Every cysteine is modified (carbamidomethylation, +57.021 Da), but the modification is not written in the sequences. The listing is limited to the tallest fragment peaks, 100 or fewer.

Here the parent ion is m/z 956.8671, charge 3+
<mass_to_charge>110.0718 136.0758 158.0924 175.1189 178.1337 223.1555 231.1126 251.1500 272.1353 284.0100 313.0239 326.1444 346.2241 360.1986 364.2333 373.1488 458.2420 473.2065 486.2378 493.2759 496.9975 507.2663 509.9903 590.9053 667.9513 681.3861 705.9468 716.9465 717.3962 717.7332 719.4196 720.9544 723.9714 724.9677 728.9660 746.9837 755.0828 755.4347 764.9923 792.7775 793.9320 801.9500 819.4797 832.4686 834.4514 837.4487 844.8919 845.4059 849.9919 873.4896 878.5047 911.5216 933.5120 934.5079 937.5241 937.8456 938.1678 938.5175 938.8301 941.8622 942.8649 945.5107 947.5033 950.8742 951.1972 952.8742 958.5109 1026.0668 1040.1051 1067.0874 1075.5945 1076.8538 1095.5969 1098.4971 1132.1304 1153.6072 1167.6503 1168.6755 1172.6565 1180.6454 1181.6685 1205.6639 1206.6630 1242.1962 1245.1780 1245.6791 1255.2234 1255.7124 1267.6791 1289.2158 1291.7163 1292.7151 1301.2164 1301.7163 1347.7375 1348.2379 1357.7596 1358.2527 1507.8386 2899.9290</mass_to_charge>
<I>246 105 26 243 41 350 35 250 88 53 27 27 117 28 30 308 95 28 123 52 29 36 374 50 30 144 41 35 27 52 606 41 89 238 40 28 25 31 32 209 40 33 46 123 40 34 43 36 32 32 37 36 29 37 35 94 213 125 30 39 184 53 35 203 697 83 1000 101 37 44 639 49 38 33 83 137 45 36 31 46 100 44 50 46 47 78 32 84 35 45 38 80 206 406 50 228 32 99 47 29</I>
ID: HIIEGLRGSLERLQLGYVDIVFANR - near certain
Molecular formula: C129H210N38O36
Calculated mass: 2867.5770 Da
Precursor error: +0.9 ppm
Explained intensity: 51%
Bonds covered: 15 of 24
Source protein: Voltage-gated potassium channel subunit beta-3 (KCNAB3, O43448)
Protein positions: 176-200
Organism: Homo sapiens
Measured neutral mass: 2867.579 Da
Order not shown by the fragments: H1-I2, G5-R7, G8-E11, L13-Q14, G16-Y17, A23-N24
Annotated peaks:
* 175.12 = y1
* 360.20 = y3
* 507.27 = y4
* 719.42 = y6
* 834.45 = y7
* 933.51 = y8
* 1153.61 = y10
* 1507.84 = y13
* 832.47 = y14 2+
* 873.49 = y23 3+
* 251.15 = b2
* 364.23 = b3
* 493.28 = b4
* 819.48 = b7
* 1205.66 = b11
* 681.39 = b12 2+
* 801.95 = b14 2+
* 1075.59 = b19 2+
* 1132.13 = b20 2+
* 1181.67 = b21 2+
* 1347.74 = b24 2+
* 158.09 = y1-NH3
* 272.14 = y2-NH3
* 1301.22 = y23-NH3 2+
* 1357.76 = y24-NH3 2+
* 346.22 = b3-H2O
* 849.99 = b15-NH3 2+
* 878.50 = b16-NH3 2+
* 1067.09 = b19-NH3 2+
* 1172.66 = b21-H2O 2+
* 223.16 = a2
* 950.87 = precursor-H2O 3+
* 951.20 = precursor-NH3 3+
* 110.07 = imm. H
* 136.08 = imm. Y
* 1206.66 = b11 iso1
* 1301.72 = y23-NH3 2+ iso1
* 1358.25 = y24-NH3 2+ iso1

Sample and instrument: The sample derives from Homo sapiens. Proteins were proteolysed with trypsin. Tandem mass spectra were obtained by HCD.